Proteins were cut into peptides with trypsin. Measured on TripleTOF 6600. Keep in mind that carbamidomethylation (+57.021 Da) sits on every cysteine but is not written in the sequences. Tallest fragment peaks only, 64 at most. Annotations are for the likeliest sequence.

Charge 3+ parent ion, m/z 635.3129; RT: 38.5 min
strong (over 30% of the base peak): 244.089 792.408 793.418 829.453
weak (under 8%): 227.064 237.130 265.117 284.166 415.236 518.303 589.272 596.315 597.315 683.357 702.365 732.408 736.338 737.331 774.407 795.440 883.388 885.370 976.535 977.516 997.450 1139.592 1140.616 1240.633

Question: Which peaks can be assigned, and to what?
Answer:
* 829.453 = y_7+
* 244.089 = b_2+
* 976.535 = y_8+
* 1139.592 = y_9+
* 284.166 = y_2+
* 774.407 = y_13++
* 1240.633 = y_10+
* 415.236 = y_7++
* 732.408 = y_6+
* 737.331 = y_12-NH3++
* 683.357 = PSTLFH internal
* 227.064 = b_2-NH3+
* 702.365 = y_11++

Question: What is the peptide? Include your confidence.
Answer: DQIGSYTYFPSTLFHK
Reliability: 99%

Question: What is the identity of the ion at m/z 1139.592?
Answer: The ion observed at m/z 1139.592 is y_9+. It represents the last 9 residues (YFPSTLFHK), charge 1+.

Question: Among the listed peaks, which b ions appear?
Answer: b2.

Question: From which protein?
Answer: Multicopper oxidase, type 1 (COLO4_11344, A0A1R3K4R6), residues 120 to 135.

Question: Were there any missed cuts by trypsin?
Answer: None.